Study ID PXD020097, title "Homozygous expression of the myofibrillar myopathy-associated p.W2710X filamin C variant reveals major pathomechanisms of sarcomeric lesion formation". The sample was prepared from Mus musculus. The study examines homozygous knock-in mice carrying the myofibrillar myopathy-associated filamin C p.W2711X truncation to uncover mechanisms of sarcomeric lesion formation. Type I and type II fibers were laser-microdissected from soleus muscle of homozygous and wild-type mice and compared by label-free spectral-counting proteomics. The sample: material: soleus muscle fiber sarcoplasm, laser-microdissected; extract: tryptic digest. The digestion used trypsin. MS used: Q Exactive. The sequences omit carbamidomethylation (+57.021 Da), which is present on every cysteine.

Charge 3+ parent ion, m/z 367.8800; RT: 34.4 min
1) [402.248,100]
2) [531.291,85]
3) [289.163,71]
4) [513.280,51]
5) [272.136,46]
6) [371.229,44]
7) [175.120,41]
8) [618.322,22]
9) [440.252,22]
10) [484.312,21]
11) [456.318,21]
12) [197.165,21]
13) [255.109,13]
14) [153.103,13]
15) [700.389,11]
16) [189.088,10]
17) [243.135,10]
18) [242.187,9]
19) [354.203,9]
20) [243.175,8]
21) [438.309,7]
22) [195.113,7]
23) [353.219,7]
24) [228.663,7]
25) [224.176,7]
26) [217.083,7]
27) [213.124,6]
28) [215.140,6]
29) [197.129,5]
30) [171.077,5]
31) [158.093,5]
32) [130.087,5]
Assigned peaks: y1+ +R 175.12, y2+ +N 289.16, y3+ +L 402.25, y4+ +E 531.29, y5+ +S 618.32, b2+ +KI 242.19, b3+ +E 371.23, b4+ +I 484.31, b6+ +SE 700.39, y1-NH3+ 158.09, y2-NH3+ 272.14, y4-H2O+ 513.28, b2-H2O+ 224.18, b3-H2O+ 353.22, b3-NH3+ 354.20, a4+ 456.32, int. SE-CO 189.09, int. IE-CO 215.14, int. SE 217.08, int. IE 243.14
Interpretation: KIEISELNR (confident, 99%)
Calculated monoisotopic mass: 1100.6190 Da
Precursor mass error: -0.7 ppm
Matched intensity: 83%
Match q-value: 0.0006
Observed mass: 1100.618 Da
Residues whose order the peaks leave open: K1-I2